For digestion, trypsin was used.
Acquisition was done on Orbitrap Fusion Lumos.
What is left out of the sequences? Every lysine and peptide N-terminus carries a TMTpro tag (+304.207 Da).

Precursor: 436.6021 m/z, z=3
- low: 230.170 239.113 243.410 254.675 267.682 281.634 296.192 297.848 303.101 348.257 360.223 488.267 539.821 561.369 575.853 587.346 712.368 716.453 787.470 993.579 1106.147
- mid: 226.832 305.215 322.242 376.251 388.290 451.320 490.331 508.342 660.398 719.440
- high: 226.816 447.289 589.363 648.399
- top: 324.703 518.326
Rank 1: AAAAAGT[Dehydrated]GK
Confidence in the match: 0.90
Alternative assignments: -
Modifications: dehydration on T7
Theoretical neutral mass: 1306.7854 Da
Precursor mass error: -0.7 ppm
Bond coverage: 8 of 8
Fragment annotation: y1 at 451.320 | y2 at 508.342 | y2^2 at 254.675 | y3^2 at 296.192 | y4 at 648.399 | y4^2 at 324.703 | y5 at 719.440 | y5^2 at 360.223 | b1 at 376.251 | b2 at 447.289 | b3 at 518.326 | b4 at 589.363 | b5 at 660.398 | a1 at 348.257 | a3 at 490.331 | a4 at 561.369 | tag ion at 305.215